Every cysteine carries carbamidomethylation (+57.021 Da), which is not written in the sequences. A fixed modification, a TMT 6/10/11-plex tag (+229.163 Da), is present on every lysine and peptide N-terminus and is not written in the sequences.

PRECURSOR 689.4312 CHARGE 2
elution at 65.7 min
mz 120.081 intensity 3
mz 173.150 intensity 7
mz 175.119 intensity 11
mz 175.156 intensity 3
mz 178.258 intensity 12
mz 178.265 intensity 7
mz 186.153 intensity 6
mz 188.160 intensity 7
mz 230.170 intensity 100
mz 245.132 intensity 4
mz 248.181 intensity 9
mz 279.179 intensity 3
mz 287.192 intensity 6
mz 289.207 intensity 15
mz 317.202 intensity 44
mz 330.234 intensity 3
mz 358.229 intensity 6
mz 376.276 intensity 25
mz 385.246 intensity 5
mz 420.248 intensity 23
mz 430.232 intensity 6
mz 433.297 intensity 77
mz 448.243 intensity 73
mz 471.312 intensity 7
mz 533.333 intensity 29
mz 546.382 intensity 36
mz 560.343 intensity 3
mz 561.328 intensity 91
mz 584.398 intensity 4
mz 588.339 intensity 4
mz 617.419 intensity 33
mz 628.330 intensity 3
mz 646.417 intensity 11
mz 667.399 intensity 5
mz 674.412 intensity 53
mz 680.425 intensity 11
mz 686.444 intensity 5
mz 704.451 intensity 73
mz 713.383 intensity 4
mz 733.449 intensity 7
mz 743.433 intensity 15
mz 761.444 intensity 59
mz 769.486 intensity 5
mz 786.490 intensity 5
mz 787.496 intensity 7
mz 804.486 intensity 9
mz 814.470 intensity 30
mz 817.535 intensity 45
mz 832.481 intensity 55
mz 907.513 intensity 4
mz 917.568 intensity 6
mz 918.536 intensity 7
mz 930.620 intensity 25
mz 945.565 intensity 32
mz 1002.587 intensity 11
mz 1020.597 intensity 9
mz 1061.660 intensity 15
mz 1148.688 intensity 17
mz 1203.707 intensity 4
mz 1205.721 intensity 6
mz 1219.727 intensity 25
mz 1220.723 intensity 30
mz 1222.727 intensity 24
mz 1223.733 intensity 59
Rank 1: SMLLSAIGK (confidence 99%)
Formula: C56[13C]8H114N12[15N]2O16S; Monoisotopic mass: 1376.8467 Da; Precursor mass error: +0.8 ppm; Backbone bonds with an ion: 8 of 8; Measured neutral mass: 1376.848 Da
Fragment ions:
230.17 → tag ion
245.13 → int ML
289.21 → a1
317.20 → b1
376.28 → y1
385.25 → int LLSA
420.25 → a2
430.23 → b2-H2O
433.30 → y2
448.24 → b2
533.33 → a3
546.38 → y3
561.33 → b3
617.42 → y4
646.42 → a4
674.41 → b4
680.43 → parent-H2O++
686.44 → y5-H2O
704.45 → y5
733.45 → a5
743.43 → b5-H2O
761.44 → b5
804.49 → a6
814.47 → b6-H2O
817.54 → y6
832.48 → b6
917.57 → a7
930.62 → y7
945.57 → b7
1002.59 → b8
1061.66 → y8

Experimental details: Sample: Cricetulus griseus. The sample: tmt channels: CHO-K1-IgG cells, CHL-YN-IgG cells, lung tissue (triplicates); fraction: 23. The digesting enzyme was trypsin. Precursors were fragmented using HCD; instrument: Orbitrap Fusion Lumos.